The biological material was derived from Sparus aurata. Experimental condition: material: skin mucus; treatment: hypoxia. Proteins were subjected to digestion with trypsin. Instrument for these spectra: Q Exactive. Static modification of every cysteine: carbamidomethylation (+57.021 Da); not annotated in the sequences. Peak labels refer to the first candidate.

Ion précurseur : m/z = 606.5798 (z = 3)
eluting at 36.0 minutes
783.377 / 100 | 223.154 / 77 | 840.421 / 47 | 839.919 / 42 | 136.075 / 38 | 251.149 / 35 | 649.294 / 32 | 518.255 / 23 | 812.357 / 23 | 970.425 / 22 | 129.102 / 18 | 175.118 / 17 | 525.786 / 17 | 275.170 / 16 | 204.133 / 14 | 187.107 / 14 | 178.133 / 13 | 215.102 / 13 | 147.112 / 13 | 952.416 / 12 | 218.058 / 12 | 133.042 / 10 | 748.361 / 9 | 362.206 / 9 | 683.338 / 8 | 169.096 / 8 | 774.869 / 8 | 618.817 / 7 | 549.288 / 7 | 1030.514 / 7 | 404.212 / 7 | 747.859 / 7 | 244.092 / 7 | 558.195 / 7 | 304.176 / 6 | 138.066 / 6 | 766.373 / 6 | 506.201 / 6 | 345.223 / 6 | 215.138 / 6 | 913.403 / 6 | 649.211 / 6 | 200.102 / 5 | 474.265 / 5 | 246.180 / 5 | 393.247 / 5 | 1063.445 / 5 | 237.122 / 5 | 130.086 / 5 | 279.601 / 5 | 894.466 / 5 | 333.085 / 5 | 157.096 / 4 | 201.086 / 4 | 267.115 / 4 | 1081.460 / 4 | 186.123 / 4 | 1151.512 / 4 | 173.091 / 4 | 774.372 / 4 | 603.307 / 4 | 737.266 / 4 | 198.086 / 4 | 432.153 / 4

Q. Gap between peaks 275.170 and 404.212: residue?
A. Subtraction gives 129.042, which matches the residue mass of glutamate (E) (129.043).

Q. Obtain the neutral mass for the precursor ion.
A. Using (m/z − 1.00728) × 3, the mass is 1816.718 Da.

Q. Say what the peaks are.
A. y1 (147.11), y2 (204.13), y3 (275.17), y4 (404.21), y5 (518.26), y6 (649.29), y7 (812.36), y8 (913.40), y9 (970.43), b2 (215.10), b4 (432.15), y1-H2O (129.10), y1-NH3 (130.09), y2-H2O (186.12), y9-H2O (952.42), y10-NH3 (1081.46), y11-H2O (1151.51), a2 (187.11), internal DGC (333.09), C(cam) immonium (133.04), Y immonium (136.08)

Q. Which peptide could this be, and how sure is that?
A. VDGCGCAQGTYMNEAGK, probability 0.99
Looks chimeric with: HIAEEADRKYEEVAR (3+), giving y1 (175.12), b2 (251.15), y3 (345.22), y4 (474.27), y5 (603.31), y6 (766.37), y7 (894.47)